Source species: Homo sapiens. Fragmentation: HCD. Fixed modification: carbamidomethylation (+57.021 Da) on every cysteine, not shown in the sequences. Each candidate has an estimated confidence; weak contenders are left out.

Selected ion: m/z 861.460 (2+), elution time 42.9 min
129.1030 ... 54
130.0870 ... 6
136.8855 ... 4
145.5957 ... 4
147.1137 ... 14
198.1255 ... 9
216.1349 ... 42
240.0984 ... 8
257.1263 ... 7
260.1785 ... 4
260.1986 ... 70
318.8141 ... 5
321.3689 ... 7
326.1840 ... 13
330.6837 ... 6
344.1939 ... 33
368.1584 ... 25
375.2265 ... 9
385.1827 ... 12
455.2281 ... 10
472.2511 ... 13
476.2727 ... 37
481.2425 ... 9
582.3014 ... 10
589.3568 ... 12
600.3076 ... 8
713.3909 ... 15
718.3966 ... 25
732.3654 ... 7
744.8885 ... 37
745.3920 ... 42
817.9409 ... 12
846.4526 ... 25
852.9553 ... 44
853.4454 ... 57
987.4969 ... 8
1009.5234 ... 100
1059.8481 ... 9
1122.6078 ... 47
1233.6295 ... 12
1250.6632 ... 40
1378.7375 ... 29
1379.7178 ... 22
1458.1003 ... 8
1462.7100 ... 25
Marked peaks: y1 147.1137, y2 260.1986, y3 375.2265, y4 476.2727, y5 589.3568, y6 718.3966, y7 846.4526, y8 1009.5234, y9 1122.6078, y10 1250.6632, y11 1378.7375, y13++ 817.9409, b2 216.1349, b3 344.1939, b4 472.2511, b5 600.3076, b6 713.3909, b12 1462.7100, y1-H2O 129.1030, y1-NH3 130.0870, y10-NH3 1233.6295, y12-H2O++ 744.8885, y12-NH3++ 745.3920, b2-H2O 198.1255, b3-H2O 326.1840, b4-NH3 455.2281, b5-H2O 582.3014, b8-NH3 987.4969, prec-NH3++ 852.9553, internal-QQ 257.1263, internal-QQQ 385.1827
Best candidate: SKQQQIYQELTDLK
ID confidence: confident, 99%
Formula: C75H124N20O26 | Monoisotopic mass: 1720.8996 Da | Explained intensity: 82% | Protein's organism: Homo sapiens | Precursor neutral mass: 1720.905 Da | Order taken from the database: none